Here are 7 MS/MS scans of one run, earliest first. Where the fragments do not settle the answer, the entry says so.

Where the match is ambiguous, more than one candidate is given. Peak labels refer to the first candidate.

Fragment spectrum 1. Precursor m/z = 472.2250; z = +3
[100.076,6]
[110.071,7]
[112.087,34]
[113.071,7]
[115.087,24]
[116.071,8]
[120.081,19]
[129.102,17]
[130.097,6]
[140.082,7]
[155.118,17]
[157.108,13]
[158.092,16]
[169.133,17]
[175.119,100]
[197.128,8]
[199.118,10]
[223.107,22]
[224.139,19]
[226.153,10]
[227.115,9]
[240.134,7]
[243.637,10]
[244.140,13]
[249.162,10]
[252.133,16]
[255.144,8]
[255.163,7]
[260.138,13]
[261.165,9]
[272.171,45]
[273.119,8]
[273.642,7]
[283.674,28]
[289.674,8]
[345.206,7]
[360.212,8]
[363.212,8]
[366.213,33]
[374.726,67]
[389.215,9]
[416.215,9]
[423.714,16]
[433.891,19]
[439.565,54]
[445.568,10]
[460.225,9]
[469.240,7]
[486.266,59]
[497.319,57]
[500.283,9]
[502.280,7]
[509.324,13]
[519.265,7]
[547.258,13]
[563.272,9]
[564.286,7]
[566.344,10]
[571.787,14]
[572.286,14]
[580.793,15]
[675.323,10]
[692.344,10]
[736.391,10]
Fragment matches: y1 175.119, y3 389.215, y4 486.266, y4^2 243.637, b2 244.140, y1-H2O 157.108, y1-NH3 158.092, y2-NH3 273.119, y4-NH3 469.240, y10-H3PO4^2 580.793, b2-NH3 227.115, b4-H2O 460.225, b5-H3PO4 547.258, b6-H3PO4 675.323, b7-H3PO4^2 416.215, b10-H3PO4^2 571.787, a3 363.212, parent-H3PO4^3 439.565, R-NH3 immonium 112.087, F immonium 120.081, b10-H3PO4^2 isotope 572.286
Proposed peptides: {"RSFSS(+79.97)QRPVDR": 0.55, "RSFS(+79.97)SQRPVDR": 0.40}
Too few site-determining ions to place the modification firmly.

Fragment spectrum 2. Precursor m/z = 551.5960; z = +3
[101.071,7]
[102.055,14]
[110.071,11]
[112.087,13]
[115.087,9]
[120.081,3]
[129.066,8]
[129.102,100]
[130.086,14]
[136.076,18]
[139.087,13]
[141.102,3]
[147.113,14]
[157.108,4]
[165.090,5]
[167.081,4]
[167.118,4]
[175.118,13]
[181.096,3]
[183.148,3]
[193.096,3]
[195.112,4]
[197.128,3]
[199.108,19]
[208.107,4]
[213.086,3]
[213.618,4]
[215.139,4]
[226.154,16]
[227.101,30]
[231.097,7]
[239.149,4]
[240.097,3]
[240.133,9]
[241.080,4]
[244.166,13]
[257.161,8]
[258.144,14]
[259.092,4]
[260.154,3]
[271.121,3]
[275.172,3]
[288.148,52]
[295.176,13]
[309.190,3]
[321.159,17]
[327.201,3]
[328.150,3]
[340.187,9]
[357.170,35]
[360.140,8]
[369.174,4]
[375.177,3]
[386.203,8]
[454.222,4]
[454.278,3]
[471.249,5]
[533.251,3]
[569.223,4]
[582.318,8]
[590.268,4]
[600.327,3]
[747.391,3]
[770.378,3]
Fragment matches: y1 147.113, y2 275.172, y4 533.251, y6 747.391, b2 288.148, y1-H2O 129.102, y1-NH3 130.086, y2-H2O 257.161, y2-NH3 258.144, y3-H2O 386.203, b2-NH3 271.121, b3-H3PO4 357.170, b4-H3PO4 454.222, b5-H3PO4 582.318, b6-H3PO4^2 340.187, a2 260.154, internal TEE 360.140, Q immonium 101.071, E immonium 102.055, R-NH3 immonium 112.087
Proposed peptides: {"RMS(+79.97)PKPELTEEQK": 0.98}
Formula: C66H114N19O26PS

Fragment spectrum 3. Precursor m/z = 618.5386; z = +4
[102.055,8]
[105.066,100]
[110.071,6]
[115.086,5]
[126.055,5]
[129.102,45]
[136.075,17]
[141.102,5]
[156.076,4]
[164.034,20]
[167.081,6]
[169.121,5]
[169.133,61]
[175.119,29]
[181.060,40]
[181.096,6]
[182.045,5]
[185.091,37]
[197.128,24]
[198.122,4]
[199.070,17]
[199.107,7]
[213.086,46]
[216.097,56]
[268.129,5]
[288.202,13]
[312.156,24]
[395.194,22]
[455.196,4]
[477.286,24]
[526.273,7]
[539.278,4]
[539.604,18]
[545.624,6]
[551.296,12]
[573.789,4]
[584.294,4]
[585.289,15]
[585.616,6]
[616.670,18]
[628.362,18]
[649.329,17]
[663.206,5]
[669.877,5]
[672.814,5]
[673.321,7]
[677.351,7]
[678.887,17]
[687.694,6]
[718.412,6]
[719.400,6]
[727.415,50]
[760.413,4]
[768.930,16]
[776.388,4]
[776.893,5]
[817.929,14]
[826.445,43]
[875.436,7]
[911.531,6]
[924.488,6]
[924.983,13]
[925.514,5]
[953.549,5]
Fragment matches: y1 175.119, y2 288.202, y3 455.196, y8^2 526.273, y11^2 677.351, b2 216.097, y8-H3PO4^2 477.286, y11-H3PO4^2 628.362, y12-H3PO4^2 678.887, y13-H3PO4^2 727.415, y15-H3PO4^2 875.436, b2-NH3 199.070, internal DPV 312.156
Proposed peptides: {"SQPDPVDT(+79.97)PTSSKPQSKRS(+79.97)LR": 0.75, "SQPDPVDT(+79.97)PTSSKPQS(+79.97)KRSLR": 0.20}
Too few site-determining ions to place the modification firmly.

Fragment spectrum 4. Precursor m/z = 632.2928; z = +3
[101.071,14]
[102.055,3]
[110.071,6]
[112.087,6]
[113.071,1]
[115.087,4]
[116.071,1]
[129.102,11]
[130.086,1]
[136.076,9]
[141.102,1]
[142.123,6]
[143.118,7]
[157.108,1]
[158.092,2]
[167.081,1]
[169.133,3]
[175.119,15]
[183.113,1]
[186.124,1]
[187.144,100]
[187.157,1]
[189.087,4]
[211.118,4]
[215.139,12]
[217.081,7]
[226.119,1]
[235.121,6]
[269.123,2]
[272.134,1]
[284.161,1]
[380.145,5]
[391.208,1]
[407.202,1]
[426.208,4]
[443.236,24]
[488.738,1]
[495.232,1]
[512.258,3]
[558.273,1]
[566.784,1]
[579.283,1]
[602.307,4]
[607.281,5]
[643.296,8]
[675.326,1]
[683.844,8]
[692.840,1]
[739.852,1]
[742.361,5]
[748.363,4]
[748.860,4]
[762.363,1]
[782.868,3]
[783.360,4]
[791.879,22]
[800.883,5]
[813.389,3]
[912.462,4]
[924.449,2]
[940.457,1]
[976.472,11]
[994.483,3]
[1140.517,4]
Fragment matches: y1 175.119, y4 443.236, b2 215.139, y1-H2O 157.108, y1-NH3 158.092, y2-NH3 272.134, y4-NH3 426.208, y5-H3PO4 512.258, y6-H3PO4 643.296, y7-H3PO4 742.361, y9-H3PO4 976.472, y9-H3PO4^2 488.738, y10-H3PO4^2 566.784, y11-H3PO4^2 602.307, y12-H3PO4^2 683.844, y13-H3PO4^2 748.363, y14-H3PO4^2 791.879, b3-H2O 284.161, a2 187.144, internal SE-CO 189.087, internal SE 217.081, internal PH 235.121, internal PGN 269.123, internal SEY 380.145, internal YAR 391.208, E immonium 102.055, H immonium 110.071, R-NH3 immonium 112.087, Y immonium 136.076, y13-H3PO4^2 isotope 748.860
Proposed peptides: {"TLSEYARPHVMS(+79.97)PGNR": 0.99}
Formula: C77H124N25O27PS

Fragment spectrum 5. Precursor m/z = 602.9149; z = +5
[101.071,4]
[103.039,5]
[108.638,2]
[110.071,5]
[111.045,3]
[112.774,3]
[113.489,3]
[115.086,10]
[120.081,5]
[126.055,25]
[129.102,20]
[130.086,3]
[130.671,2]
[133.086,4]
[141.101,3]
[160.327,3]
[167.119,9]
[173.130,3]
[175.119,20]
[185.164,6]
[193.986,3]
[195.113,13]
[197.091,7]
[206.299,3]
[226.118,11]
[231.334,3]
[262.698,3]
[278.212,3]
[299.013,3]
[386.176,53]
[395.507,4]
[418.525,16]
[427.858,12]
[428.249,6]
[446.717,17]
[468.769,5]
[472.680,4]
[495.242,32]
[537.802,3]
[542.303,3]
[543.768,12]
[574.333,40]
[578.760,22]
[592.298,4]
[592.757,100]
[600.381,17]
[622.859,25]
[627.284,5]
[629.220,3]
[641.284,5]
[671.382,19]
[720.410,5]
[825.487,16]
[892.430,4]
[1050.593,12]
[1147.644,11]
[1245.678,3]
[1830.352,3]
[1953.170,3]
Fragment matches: y1 175.119, y5 600.381, y7 825.487, y9 1050.593, y10 1147.644, y10^2 574.333, y11^2 622.859, y12^2 671.382, b10^2 592.757, b10^3 395.507, b11^2 641.284, b11^3 427.858, y8-NH3^2 468.769, b8-H3PO4 892.430, b8-H3PO4^2 446.717, b9-H3PO4^2 495.242, b10-H3PO4^2 543.768, b11-H3PO4^2 592.298, a2 185.164, internal PP-CO 167.119, internal PP 195.113, internal PQ 226.118, Q immonium 101.071, H immonium 110.071
Proposed peptides: {"VISHDRDS(+79.97)PPPPPPPPPPPQPQPSLKR": 0.75, "VIS(+79.97)HDRDSPPPPPPPPPPPQPQPSLKR": 0.15}
Too few site-determining ions to place the modification firmly.

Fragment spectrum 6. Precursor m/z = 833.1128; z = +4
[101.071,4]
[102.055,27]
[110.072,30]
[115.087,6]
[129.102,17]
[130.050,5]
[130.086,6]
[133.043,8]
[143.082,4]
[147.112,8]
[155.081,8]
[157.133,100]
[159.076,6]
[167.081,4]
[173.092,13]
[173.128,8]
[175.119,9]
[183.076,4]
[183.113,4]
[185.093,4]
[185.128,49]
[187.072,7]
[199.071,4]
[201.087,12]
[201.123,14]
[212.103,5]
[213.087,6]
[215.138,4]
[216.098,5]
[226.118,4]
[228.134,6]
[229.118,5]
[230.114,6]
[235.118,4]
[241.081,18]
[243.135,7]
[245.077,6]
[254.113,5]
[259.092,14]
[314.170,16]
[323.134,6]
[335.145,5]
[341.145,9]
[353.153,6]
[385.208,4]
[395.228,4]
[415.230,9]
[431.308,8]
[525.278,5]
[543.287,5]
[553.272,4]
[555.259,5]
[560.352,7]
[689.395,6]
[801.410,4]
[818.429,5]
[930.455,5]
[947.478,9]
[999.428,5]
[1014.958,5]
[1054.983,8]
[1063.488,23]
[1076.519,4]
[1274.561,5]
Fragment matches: y1 147.112, y3 431.308, y4 560.352, y5 689.395, y6 818.429, y7 947.478, y8 1076.519, b2 185.128, b3 314.170, b4 385.208, y1-H2O 129.102, y1-NH3 130.086, y6-NH3 801.410, y7-NH3 930.455, a2 157.133, internal AA-CO 115.087, internal AA 143.082, internal AS 159.076, internal EA-CO 173.092, internal SL-CO 173.128, internal EA-H2O 183.076, internal SL-H2O 183.113, internal EA 201.087, internal SL 201.123, internal AAS-H2O 212.103, internal LE-CO 215.138, internal AAS 230.114, internal HP 235.118, internal EE-H2O 241.081, internal LE 243.135, internal EE 259.092, internal EERK 543.287, Q immonium 101.071, E immonium 102.055, H immonium 110.072, C(cam) immonium 133.043
Proposed peptides: {"ALEAASLS(+79.97)QHPPS(+79.97)LC(+57.02)ISDSEEEEEERKK": 0.20, "ALEAASLS(+79.97)QHPPSLC(+57.02)IS(+79.97)DSEEEEEERKK": 0.15, "ALEAAS(+79.97)LSQHPPS(+79.97)LC(+57.02)ISDSEEEEEERKK": 0.10, "ALEAASLSQHPPS(+79.97)LC(+57.02)IS(+79.97)DSEEEEEERKK": 0.10, "something unlisted": 0.45}
Too few site-determining ions to place the modification firmly.

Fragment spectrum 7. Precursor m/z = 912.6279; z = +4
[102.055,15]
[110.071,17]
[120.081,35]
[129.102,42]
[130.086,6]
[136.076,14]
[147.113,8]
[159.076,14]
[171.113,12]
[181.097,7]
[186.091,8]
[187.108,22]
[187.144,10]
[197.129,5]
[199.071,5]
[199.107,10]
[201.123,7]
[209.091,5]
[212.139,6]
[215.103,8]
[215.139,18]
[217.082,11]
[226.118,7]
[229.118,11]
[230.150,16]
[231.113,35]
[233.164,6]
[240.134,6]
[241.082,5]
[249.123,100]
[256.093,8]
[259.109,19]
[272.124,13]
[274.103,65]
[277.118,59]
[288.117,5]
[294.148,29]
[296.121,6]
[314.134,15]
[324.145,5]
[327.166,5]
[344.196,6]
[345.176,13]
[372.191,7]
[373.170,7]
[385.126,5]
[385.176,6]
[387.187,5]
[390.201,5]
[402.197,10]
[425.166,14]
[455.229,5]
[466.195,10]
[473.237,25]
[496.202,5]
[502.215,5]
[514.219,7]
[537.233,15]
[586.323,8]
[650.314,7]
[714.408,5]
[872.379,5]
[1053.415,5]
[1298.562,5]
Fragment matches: y1 147.113, y2 294.148, y4 466.195, y5 537.233, y6 650.314, b2 277.118, b3 390.201, y1-H2O 129.102, y1-NH3 130.086, y2-CH4SO 230.150, y3-CH4SO 345.176, y4-CH4SO 402.197, y6-CH4SO 586.323, y7-CH4SO 714.408, y15-H3PO4^2 872.379, b2-H2O 259.109, b3-H2O 372.191, b4-H2O 473.237, a1 102.055, a2 249.123, internal TG 159.076, internal PT-CO 171.113, internal PT-H2O 181.097, internal DV-CO 187.108, internal IT-CO 187.144, internal IT-H2O 197.129, internal TD-H2O 199.071, internal PT 199.107, internal VE-CO 201.123, internal DV 215.103, internal IT 215.139, internal TD 217.082, internal VE 229.118, internal TGD-H2O 256.093, internal GDV 272.124, internal TGD 274.103, internal TDA 288.117, internal PTD 314.134, internal WH 324.145, internal TGDV 373.170, internal EEK 387.187, H immonium 110.071, F immonium 120.081
Proposed peptides: {"EFITGDVEPTDAESEWHS(+79.97)ENEEEEKLAGDM(+15.99)K": 0.70, "EFITGDVEPTDAES(+79.97)EWHSENEEEEKLAGDM(+15.99)K": 0.10, "EFITGDVEPT(+79.97)DAESEWHSENEEEEKLAGDM(+15.99)K": 0.05}
Too few site-determining ions to place the modification firmly.

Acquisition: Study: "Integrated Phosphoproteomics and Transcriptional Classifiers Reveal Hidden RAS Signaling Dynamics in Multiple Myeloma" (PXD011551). The sample comes from Homo sapiens. Phosphoproteomics of human multiple myeloma cell lines to study RAS-related signaling. Here two lines, MM.1S and AMO-1, are profiled in three biological replicates each, label-free. Sample details: health: multiple myeloma; strain: MM.1S; extract: phosphopeptide enrichment (Fe3+-IMAC). Enzyme: trypsin. Acquired on Q Exactive Plus with HCD.